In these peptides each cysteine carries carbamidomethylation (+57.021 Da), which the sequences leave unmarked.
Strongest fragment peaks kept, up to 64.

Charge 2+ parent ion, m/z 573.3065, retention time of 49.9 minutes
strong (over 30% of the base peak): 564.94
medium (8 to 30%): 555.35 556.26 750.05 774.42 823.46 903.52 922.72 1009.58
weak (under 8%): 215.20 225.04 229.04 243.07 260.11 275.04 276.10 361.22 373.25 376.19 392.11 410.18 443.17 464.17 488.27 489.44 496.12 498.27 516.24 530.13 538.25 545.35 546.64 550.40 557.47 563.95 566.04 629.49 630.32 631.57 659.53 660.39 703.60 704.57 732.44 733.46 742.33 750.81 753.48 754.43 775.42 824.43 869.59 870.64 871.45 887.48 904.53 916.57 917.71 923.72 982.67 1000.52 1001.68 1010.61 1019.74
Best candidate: LEEAGASVEIK
Confidence in the match: 95%
Could also be: none
Cleavages seen: 5 of 10
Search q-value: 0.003
Source protein: Large ribosomal subunit protein bL12 (rplL, A0A7W0C046)
Measured neutral mass: 1144.598 Da
Residues whose order the peaks leave open: L1-E2, G5-S7, V8-E9, I10-K11
Assignments: a2 at 215.20, b2-H2O at 225.04, b2 at 243.07, y2 at 260.11, b4 at 443.17, y4 at 488.27, y4 iso1 at 489.44, y8 at 774.42, y8 iso1 at 775.42, y9 at 903.52, y9 iso1 at 904.53

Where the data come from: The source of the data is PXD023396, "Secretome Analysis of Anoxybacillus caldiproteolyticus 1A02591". In terms of species, the sample is from Thermaerobacillus caldiproteolyticus. Sample details: strain: 1A02591; material: culture supernatant (secretome); medium: casein medium (0.3% casein, 0.2% yeast extract, artificial seawater, pH 7.5); time: 12 h growth at 55°C; extract: TCA/acetone precipitated proteins, trypsin digest; genome: JAEILW000000000. Proteins were digested with trypsin. For these measurements the instrument was LTQ Orbitrap Elite and fragmentation was done by CID. Fragments were measured at unit resolution, so match them within 0.5 m/z.